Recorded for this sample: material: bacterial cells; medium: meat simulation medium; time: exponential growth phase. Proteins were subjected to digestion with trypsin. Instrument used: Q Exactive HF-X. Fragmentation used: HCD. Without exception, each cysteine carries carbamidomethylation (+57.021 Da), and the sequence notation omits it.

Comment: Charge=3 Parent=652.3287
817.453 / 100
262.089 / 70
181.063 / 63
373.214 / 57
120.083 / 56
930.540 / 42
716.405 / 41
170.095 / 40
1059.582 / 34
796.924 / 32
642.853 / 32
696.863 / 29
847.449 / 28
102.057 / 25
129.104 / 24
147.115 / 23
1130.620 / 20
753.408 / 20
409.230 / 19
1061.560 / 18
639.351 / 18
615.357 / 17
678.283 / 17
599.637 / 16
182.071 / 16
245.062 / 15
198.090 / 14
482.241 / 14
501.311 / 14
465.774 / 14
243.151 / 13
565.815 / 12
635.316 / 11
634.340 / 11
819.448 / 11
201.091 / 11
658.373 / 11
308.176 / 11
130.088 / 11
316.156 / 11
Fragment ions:
- 102.06: imm. E
- 120.08: imm. F
- 129.10: y1-H2O
- 130.09: y1-NH3
- 147.12: y1
- 198.09: b2-CH4SO
- 201.09: internal AE
- 243.15: internal NK
- 245.06: b2-NH3
- 262.09: b2
- 316.16: internal SLD
- 373.21: y3
- 409.23: y7²⁺
- 465.77: y8²⁺
- 501.31: y4
- 565.82: y10²⁺
- 615.36: y5
- 639.35: y11²⁺
- 678.28: b6
- 696.86: y12²⁺
- 716.41: y6
- 753.41: y13²⁺
- 796.92: y14²⁺
- 817.45: y7
- 847.45: y15²⁺
- 930.54: y8
- 1059.58: y9
- 1130.62: y10
Proposed peptide: NM[+15.9949]TSLDFAEITTNKPEK
Probability correct: 0.99
Lower-ranked matches: -
Mods: oxidation on M2
Chemical formula: C83H135N21O31S
Monoisotopic mass: 1953.9354 Da
Protein: Large ribosomal subunit protein uL2 (rplB, A0A1D2JV97)
Organism: Brochothrix thermosphacta
Observed mass: 1953.964 Da
Residues whose order the peaks leave open: N1-M2, P15-E16